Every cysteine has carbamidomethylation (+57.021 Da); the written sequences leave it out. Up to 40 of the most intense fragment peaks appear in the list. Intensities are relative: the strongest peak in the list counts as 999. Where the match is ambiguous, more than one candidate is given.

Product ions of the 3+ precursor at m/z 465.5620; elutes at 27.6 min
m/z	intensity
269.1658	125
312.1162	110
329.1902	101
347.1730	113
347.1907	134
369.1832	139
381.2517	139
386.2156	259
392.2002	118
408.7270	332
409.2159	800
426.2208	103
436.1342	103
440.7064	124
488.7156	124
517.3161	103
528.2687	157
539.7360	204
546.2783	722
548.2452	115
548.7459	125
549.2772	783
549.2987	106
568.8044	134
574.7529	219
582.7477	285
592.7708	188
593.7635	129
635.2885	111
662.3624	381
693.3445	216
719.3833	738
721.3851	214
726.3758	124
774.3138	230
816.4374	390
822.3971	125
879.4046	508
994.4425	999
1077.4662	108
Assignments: 347.1730 y5++ | 392.2002 y3-NH3 | 409.2159 y3 | 488.7156 y8-H2O++ | 528.2687 y4-H2O | 539.7360 y9-NH3++ | 546.2783 y4 | 548.2452 y9++ | 548.7459 y9++ 13C | 582.7477 y10-H2O++ | 693.3445 y5 | 822.3971 y6 | 879.4046 y7 | 994.4425 y8 | 1077.4662 y9-H2O
Proposed sequence: VLSTN[+0.9840]GEFHSFR, 0.98
Modifications: deamidation on N5; Elemental formula: C62H91N17O20; Theoretical neutral mass: 1393.6626 Da; Matched intensity: 46%; Protein match: Cysteine desulfhydrase/selenocysteine lyase (CCNA_02979, A0A0H3CDL2); Protein positions: 112-123; Species: Caulobacter vibrioides; Observed mass: 1393.664 Da

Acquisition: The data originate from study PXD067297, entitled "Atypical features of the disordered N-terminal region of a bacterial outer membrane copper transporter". Taxonomy: Caulobacter vibrioides NA1000. Recorded for this sample: strain: NA1000; medium: PYE. The protease here was trypsin. Acquired on timsTOF Pro.